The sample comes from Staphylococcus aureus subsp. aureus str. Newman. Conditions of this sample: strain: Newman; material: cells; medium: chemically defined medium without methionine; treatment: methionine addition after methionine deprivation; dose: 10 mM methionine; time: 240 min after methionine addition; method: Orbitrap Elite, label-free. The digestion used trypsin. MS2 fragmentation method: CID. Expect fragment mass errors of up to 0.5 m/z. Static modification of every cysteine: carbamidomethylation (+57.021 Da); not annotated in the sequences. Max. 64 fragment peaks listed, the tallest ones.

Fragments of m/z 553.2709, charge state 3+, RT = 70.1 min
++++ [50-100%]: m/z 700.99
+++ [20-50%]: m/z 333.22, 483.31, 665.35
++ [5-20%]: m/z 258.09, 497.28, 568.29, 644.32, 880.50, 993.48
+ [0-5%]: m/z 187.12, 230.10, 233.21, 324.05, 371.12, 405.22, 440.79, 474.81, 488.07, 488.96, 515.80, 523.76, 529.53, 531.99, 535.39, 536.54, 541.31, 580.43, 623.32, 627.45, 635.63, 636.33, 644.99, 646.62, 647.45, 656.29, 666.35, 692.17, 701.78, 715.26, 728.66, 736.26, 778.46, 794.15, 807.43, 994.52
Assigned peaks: [(405.22, "y3"), (568.29, "y4"), (665.35, "y5"), (333.22, "y5^2+"), (778.46, "y6"), (580.43, "y9^2+"), (644.32, "y10^2+"), (700.99, "y11^2+"), (794.15, "y12^2+"), (258.09, "b2"), (371.12, "b3"), (880.50, "b7"), (440.79, "b7^2+"), (993.48, "b8"), (497.28, "b8^2+"), (230.10, "a2"), (666.35, "y5 iso1"), (994.52, "b8 iso1")]
Peptide call: AWLQEHDIPYTER
Certainty: 99%
Mods: none
Formula: C75H108N20O23
Calculated mass: 1656.7896 Da
Cleavages seen: 8 of 12
Source protein: Global transcriptional regulator Spx (spx, P60378)
Protein positions: 18-30